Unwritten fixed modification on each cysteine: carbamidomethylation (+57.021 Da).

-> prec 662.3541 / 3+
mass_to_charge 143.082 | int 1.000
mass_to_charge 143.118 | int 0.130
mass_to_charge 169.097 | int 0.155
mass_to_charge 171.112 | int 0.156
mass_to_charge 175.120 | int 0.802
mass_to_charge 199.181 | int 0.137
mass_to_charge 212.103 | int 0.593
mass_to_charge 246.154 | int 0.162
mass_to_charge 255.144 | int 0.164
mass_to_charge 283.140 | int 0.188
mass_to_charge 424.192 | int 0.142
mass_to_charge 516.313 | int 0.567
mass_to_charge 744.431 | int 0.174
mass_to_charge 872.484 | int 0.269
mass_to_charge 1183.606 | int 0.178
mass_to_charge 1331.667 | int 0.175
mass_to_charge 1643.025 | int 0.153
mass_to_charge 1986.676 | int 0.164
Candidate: AAAGTAVLFSSHQLDLVER - 90%
Modifications: none; Precursor mass error: +1.3 ppm; Share of listed intensity explained: 62%; Bonds covered: 6 of 18; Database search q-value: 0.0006; Neutral mass: 1984.040 Da; Order not shown by the fragments: A3-F9, S10-H12, L14-D15, L16-E18
Peak labels: {"143.082": "b2", "175.120": "y1", "516.313": "y4", "872.484": "y7", "1183.606": "y10", "744.431": "y6", "171.112": "int AV", "143.118": "int AV-CO"}

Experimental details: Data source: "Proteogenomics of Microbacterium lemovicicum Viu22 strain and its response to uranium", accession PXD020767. The sample material stems from Microbacterium sp. LEw-1055. The sample: strain: Viu22. Proteolysis was carried out with trypsin. Instrument = Q Exactive HF.